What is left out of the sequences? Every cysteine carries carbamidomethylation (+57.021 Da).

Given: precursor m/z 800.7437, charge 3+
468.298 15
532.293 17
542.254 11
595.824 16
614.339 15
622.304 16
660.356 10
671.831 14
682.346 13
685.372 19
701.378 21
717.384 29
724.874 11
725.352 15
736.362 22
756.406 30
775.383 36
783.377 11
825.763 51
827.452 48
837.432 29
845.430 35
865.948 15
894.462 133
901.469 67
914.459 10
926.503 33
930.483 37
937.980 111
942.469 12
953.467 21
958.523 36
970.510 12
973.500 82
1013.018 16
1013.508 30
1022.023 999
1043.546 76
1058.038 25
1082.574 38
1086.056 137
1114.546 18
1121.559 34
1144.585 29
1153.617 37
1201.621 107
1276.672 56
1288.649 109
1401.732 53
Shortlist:
1. ASAGAPASPLEEERESLVVASSSR (prob. 90%)
Chemical formula: C99H166N30O39
Theoretical neutral mass: 2399.1928 Da
Cleavages seen: 9 of 23
Protein match: Putative vacuolar proton translocating ATPase subunit (BN1205_084120, A0A125YIQ1)
Protein positions: 851-874
Protein's organism: Toxoplasma gondii
Measured neutral mass: 2399.209 Da
Fragment ions: 1022.023 -> y19++, 1086.056 -> y21++, 894.462 -> y16++, 937.980 -> y17++, 973.500 -> y18++, 1121.559 -> y22++, 1013.508 -> y19-NH3++, 837.432 -> y15-NH3++, 1013.018 -> y19-H2O++, 595.824 -> y11++, 724.874 -> y13++, 660.356 -> y12++

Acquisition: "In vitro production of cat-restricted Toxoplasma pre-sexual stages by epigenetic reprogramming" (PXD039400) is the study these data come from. The study's record names Homo sapiens and Toxoplasma gondii RH. Recorded for this sample: strain: RH AP2XII-1 mAID / AP2XI-2 mAID; material: infected human foreskin fibroblast cells; genotype: AP2XII-1 and AP2XI-2 conditional double knockdown (auxin-inducible degron); treatment: indole-3-acetic acid (AP2 depletion); time: 48 h; medium: DMEM with 10% fetal bovine serum. Digestion enzyme: trypsin. For these measurements the instrument was Q Exactive HF.